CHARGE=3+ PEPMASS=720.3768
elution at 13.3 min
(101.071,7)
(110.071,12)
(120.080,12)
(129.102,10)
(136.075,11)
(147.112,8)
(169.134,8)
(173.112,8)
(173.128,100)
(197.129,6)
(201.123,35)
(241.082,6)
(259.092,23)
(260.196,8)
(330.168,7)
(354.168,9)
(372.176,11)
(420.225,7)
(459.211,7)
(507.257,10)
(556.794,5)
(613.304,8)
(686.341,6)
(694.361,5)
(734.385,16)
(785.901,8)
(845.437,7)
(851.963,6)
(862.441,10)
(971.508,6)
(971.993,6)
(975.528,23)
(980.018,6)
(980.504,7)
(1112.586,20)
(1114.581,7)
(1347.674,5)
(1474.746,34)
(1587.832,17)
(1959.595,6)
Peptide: TVEEIISFQHLQNLSC(cam)LK (0.99)
Elemental formula: C95H155N25O30S
Backbone bonds with an ion: 14 of 17
What each peak is: 147.11 y(1) +K | 260.20 y(2) +L | 420.23 y(3) +C(cam) | 507.26 y(4) +S | 734.39 y(6) +NL | 862.44 y(7) +Q | 975.53 y(8) +L | 1112.59 y(9) +H | 556.79 y(9)(2+) | 694.36 y(11)(2+) +FQ | 1474.75 y(12) +S | 1587.83 y(13) +I | 201.12 b(2) +TV | 330.17 b(3) +E | 459.21 b(4) +E | 129.10 y(1)-18 | 785.90 y(13)-17(2+) | 173.13 a(2) | 241.08 EE-18 internal | 259.09 EE internal | 354.17 EEI-18 internal | 372.18 EEI internal | 101.07 imm. Q | 110.07 imm. H | 120.08 imm. F

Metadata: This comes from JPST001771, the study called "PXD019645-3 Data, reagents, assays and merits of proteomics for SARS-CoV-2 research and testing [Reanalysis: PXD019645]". Experimental condition: material: cells. Digestion was done with trypsin. Mass spectrometer: Orbitrap Fusion Lumos.